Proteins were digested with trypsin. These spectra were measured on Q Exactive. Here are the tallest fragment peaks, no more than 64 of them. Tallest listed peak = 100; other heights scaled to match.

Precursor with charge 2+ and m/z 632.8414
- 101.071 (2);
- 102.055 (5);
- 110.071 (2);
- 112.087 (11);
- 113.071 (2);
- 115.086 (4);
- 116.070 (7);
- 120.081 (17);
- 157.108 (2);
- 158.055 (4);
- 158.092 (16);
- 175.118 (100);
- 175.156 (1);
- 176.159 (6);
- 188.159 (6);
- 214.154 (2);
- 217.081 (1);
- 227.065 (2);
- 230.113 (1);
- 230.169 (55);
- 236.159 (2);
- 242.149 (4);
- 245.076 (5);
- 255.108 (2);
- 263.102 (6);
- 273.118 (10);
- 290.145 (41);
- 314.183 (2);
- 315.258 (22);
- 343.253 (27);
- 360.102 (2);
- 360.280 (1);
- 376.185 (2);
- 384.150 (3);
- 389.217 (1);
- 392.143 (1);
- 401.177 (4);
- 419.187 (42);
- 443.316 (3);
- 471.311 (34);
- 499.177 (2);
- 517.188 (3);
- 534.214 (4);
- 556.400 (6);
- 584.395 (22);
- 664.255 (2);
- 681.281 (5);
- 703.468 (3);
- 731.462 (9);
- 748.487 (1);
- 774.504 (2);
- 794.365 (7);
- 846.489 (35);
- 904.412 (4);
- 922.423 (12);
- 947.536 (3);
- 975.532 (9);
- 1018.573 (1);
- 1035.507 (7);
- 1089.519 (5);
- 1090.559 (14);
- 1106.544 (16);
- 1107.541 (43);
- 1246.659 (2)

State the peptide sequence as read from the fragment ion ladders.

A neutral mass of 1263.668 Da follows from the precursor at m/z 632.8414 with charge 2+.

In the y series, reading runs from the C-terminus and begins at water plus a proton (19.018):
y1 175.118: +156.100 = R
y2 290.145: +115.027 = D
y3 419.187: +129.042 = E
y4 534.214: +115.027 = D
y5 681.281: +147.067 = F
y6 794.365: +113.084 = L/I
y7 922.423: +128.058 = Q
Subtracting the last y ion from MH+: 342.25 = L/I with the terminal +229.16

b series | from N-terminus | start H+ (1.007):
b1 343.253: +342.246 = L/I with the terminal +229.16
b2 471.311: +128.058 = Q
b3 584.395: +113.084 = L/I
b4 731.462: +147.067 = F
b5 846.489: +115.027 = D
b6 975.532: +129.043 = E
b7 1090.559: +115.027 = D
From the final b ion to the whole peptide (MH+ minus water): 156.11 = R

The sequence assigned to this spectrum is (tmt)-IQLFDEDR, and its computed mass is 1263.666 Da. The steps do not tell L from I, so the letters chosen there are not shown by the ladders.

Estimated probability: 99%
Matched peaks: imm. Q at 101.071, imm. E at 102.055, imm. R-17 at 112.087, imm. F at 120.081, y1-18 at 157.108, y1-17 at 158.092, y1 at 175.118, internal-QL-28 at 214.154, internal-DE-28 at 217.081, internal-DE-18 at 227.065, whole tag at 230.169, internal-QL at 242.149, internal-DE at 245.076, internal-FD at 263.102, y2-17 at 273.118, y2 at 290.145, a1 at 315.258, b1 at 343.253, internal-DED at 360.102, internal-LFD at 376.185, internal-QLF at 389.217, internal-FDE at 392.143, y3-18 at 401.177, y3 at 419.187, a2 at 443.316, b2 at 471.311, y4-17 at 517.188, y4 at 534.214, a3 at 556.400, b3 at 584.395, y5-17 at 664.255, y5 at 681.281, a4 at 703.468, b4 at 731.462, y6 at 794.365, b5 at 846.489, y7-18 at 904.412, y7 at 922.423, a6 at 947.536, b6 at 975.532, b7 at 1090.559